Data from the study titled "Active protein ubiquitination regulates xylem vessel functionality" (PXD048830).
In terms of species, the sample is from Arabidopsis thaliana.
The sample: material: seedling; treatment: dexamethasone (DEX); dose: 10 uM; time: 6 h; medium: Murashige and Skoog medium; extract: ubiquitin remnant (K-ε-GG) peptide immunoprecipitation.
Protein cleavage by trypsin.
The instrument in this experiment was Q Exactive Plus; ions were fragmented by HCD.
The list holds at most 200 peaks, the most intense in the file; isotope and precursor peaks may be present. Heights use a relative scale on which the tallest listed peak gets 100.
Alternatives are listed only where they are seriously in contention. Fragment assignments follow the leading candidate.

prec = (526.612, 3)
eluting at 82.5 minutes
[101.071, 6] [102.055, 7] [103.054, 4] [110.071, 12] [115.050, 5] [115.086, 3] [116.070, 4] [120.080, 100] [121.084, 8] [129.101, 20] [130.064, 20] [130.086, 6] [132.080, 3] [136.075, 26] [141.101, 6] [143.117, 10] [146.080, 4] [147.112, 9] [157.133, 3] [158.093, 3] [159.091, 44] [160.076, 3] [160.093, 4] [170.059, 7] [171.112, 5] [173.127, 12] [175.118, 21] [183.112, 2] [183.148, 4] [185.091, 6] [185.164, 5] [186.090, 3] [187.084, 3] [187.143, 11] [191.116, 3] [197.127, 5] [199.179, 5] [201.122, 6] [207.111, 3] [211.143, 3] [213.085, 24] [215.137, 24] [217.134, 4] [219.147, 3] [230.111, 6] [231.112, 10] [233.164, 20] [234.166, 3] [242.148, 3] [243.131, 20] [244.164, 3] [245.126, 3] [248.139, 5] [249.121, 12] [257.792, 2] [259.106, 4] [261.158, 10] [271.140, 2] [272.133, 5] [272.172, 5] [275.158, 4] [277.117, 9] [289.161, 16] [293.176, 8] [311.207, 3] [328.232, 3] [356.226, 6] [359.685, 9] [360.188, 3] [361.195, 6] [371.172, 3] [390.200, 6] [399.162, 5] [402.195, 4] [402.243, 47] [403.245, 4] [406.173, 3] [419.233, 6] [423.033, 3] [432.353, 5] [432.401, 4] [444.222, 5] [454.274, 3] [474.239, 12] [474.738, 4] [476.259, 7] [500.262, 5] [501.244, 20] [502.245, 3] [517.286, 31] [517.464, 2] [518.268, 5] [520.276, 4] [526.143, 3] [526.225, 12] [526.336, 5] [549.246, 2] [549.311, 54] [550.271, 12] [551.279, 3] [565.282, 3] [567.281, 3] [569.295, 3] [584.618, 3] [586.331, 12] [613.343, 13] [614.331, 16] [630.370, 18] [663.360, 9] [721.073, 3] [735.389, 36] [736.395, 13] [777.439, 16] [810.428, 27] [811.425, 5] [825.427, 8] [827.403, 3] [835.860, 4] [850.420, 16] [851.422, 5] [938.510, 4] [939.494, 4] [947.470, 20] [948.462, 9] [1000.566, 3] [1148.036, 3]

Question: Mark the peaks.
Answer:
a1: 101.071
imm. F: 120.080
imm. F iso1: 121.084
y1-NH3: 158.093
imm. W: 159.091
imm. W iso1: 160.093
y1: 175.118
internal-IP-CO: 183.148
internal-PD-CO: 185.091
internal-IP: 211.143
internal-PD: 213.085
internal-FL-CO: 233.164
internal-FL-CO iso1: 234.166
a2: 248.139
b2-NH3: 259.106
internal-FL: 261.158
y2-NH3: 272.133
y4++: 275.158
y2: 289.161
internal-K(+114.04)I-CO: 328.232
internal-K(+114.04)I: 356.226
y5-NH3++: 359.685
y5-NH3++ iso1: 360.188
internal-PDW: 399.162
y3: 402.243
y3 iso1: 403.245
y7++: 474.239
y7++ iso1: 474.738
b3-H2O: 500.262
b3-NH3: 501.244
b3-NH3 iso1: 502.245
b3: 518.268
y4: 549.311
b4-H2O: 613.343
b4-NH3: 614.331
y5: 735.389
y5 iso1: 736.395
b6-H2O: 825.427
y6: 850.420
y6 iso1: 851.422
y7: 947.470

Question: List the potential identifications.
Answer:
1. QFK(+114.04)IPDWFLNR - confident

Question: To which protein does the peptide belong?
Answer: Small ribosomal subunit protein uS13z/uS13y/uS13x (RPS18A, P34788), residues 76 to 86 (shared; other genes: 3).

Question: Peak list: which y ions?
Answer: y1, y2, y3, y4, y5, y6 and y7.

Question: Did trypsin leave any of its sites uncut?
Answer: Count: 0.